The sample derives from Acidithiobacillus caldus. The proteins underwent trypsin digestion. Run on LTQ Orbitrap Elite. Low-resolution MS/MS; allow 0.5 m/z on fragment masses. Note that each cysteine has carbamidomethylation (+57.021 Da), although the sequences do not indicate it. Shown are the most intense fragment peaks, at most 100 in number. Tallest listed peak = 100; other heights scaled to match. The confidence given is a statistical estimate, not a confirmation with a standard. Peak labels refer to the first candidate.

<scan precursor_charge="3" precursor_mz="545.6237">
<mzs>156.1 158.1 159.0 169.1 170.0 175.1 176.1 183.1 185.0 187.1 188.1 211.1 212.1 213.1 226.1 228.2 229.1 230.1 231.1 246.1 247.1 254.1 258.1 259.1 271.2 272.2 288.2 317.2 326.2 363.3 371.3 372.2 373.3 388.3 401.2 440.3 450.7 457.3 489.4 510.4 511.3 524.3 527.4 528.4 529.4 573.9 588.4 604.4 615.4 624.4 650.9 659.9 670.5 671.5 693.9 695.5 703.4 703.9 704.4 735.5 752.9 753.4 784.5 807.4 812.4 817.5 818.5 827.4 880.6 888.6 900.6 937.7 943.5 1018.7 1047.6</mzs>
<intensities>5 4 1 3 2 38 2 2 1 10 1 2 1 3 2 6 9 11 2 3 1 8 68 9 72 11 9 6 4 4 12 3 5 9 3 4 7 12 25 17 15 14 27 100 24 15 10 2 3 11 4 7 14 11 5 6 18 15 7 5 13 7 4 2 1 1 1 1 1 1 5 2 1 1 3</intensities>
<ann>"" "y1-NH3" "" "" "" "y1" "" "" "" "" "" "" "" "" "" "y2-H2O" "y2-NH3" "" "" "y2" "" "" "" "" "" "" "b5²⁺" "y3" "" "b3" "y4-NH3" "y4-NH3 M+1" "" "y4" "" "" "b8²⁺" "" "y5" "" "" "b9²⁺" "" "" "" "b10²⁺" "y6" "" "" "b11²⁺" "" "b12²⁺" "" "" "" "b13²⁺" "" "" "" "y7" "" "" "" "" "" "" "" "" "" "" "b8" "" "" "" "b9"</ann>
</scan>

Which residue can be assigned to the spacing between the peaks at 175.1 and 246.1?
gap=71.0; residue=alanine (A); residue mass=71.0

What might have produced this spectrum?
YAKPDPDLFVTAAAR - 0.99

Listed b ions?
b3, b5, b8, b9, b10, b11, b12 and b13.

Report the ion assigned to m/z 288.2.
Identity of m/z 288.2: b5²⁺ - the first 5 residues (YAKPD), charge 2+.

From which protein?
HAD family hydrolase (BAE27_00630, A0A1E7YR52), residues 142 to 156; number of other genes with the same peptide: 1.

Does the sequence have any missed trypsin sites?
Zero.